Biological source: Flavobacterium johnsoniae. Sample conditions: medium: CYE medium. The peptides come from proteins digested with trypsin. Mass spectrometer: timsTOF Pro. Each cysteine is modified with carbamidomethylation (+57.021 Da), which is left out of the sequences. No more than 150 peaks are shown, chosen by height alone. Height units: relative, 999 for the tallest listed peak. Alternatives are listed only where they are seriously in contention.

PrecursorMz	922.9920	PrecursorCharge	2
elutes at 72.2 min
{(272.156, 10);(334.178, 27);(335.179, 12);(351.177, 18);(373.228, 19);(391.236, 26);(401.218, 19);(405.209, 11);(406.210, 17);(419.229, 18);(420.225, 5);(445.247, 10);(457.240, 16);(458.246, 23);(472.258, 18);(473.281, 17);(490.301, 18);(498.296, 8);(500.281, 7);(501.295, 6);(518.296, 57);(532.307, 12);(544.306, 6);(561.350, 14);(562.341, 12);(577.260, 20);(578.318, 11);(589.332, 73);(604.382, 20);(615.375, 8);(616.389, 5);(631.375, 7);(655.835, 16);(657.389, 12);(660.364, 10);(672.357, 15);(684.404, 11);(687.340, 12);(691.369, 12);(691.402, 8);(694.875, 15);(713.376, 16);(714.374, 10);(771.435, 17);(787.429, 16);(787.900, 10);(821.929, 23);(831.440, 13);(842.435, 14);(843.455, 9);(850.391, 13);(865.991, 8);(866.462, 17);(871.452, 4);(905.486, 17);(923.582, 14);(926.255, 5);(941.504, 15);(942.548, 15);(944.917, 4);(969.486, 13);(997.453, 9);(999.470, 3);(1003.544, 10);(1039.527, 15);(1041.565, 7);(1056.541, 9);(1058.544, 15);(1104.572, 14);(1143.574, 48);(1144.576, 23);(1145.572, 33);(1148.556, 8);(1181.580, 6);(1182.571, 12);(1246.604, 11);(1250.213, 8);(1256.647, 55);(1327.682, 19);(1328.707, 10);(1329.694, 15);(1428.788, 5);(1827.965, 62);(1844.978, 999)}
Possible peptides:
* LASFVAISDVQKEYFK | 99%
PTMs: none
Elemental formula: C87H133N19O25
Calculated monoisotopic mass: 1843.9720 Da
Precursor mass error: -1.4 ppm
Bonds covered: 10 of 15
Precursor neutral mass: 1843.969 Da
Explained peaks: precursor+ (1844.978), b6+ (589.332), b5+ (518.296), y10+ (1256.647), y9+ (1143.574), y9+ 2nd isotope (1145.572), y9+ isotope (1144.576), y14-H2O++ (821.929), y11+ (1327.682), b4-H2O+ (401.218), b4+ (419.229), a5+ (490.301), y15++ (866.462), b8-H2O+ (771.435), y3+ (457.240), y11-NH3++ (655.835), y13++ (787.429), b13++ (694.875), y7+ (941.504), y8-NH3+ (1039.527), y6+ (842.435), internal ASFV (405.209), b7-H2O+ (684.404), b3+ (272.156), b10+ (1003.544), y8+ (1056.541), b5-H2O+ (500.281)